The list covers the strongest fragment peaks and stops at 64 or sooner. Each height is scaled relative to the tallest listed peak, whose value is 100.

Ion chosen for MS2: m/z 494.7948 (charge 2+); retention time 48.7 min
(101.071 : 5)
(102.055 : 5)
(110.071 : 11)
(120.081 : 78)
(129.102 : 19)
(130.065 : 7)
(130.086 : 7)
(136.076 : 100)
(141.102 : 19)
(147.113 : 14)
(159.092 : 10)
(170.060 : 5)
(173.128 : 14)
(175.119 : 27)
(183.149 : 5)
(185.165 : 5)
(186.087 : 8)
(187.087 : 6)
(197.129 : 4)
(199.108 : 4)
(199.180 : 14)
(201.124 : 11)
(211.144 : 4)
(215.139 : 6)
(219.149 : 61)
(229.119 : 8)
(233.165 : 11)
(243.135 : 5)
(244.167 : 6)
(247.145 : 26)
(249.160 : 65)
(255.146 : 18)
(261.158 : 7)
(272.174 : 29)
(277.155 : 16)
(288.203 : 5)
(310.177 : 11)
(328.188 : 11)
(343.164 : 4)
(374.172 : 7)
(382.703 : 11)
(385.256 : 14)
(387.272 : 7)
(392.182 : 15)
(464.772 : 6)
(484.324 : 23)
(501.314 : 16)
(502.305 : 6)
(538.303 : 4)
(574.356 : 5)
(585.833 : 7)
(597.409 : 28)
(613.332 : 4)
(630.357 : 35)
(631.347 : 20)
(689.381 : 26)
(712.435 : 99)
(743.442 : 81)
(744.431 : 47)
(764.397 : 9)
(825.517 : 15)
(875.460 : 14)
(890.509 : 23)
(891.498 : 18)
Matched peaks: 175.119 is y1 +R | 272.174 is y2 +P | 385.256 is y3 +I | 484.324 is y4 +V | 597.409 is y5 +L | 712.435 is y6 +D | 825.517 is y7 +L | 277.155 is b2 +YL | 392.182 is b3 +D | 255.146 is y2-NH3 | 374.172 is b3-H2O | 249.160 is a2 | 328.188 is int. DLV | 136.076 is imm(Y)
Best hit: YLDLVIPR - confident
Modifications: none
Formula: C47H77N11O12
Precursor mass error: -0.3 ppm
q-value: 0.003
Precursor neutral mass: 987.575 Da
Stretches of unproven order: none

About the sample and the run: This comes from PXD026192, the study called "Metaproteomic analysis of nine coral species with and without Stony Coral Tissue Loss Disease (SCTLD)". Conditions of this sample: organism: Dichocoenia stokesii; material: coral nubbin (tissue with skeleton). Protein cleavage by trypsin. Which instrument? Orbitrap Fusion Lumos.